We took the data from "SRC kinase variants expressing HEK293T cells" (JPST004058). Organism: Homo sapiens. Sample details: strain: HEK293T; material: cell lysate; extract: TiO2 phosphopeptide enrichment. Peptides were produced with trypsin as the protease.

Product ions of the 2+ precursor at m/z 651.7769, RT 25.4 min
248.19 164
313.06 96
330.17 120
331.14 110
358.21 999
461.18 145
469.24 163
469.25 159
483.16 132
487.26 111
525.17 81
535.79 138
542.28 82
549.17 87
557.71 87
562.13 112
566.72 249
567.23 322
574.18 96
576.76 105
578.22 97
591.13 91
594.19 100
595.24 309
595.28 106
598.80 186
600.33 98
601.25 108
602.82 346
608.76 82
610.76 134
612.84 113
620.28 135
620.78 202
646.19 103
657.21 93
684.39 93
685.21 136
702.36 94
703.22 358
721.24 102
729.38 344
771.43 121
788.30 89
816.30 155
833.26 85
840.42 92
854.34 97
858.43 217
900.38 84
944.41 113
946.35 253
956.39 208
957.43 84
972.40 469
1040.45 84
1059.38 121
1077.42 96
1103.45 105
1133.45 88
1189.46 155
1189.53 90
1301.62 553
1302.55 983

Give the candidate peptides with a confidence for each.
LGC[Carbamidomethyl]Y[Phospho]ELEPNK
Confidence: 99%
Lower-ranked matches: none

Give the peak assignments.
b3 at 331.14, y3 at 358.21, y4-18 at 469.24, y4 at 487.26, y8-18^2 at 557.71, y8^2 at 566.72, y8^2 isotope at 567.23, b4 at 574.18, y9^2 at 595.24, y5 at 600.33, int. C[Carbamidomethyl]Y[Phospho]EL at 646.19, b5-18 at 685.21, b5 at 703.22, y6 at 729.38, a6 at 788.30, b6 at 816.30, y7 at 972.40, y9 at 1189.46, p at 1302.55

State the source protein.
Ubinuclein-2 (UBN2, Q6ZU65), residues 621 to 630.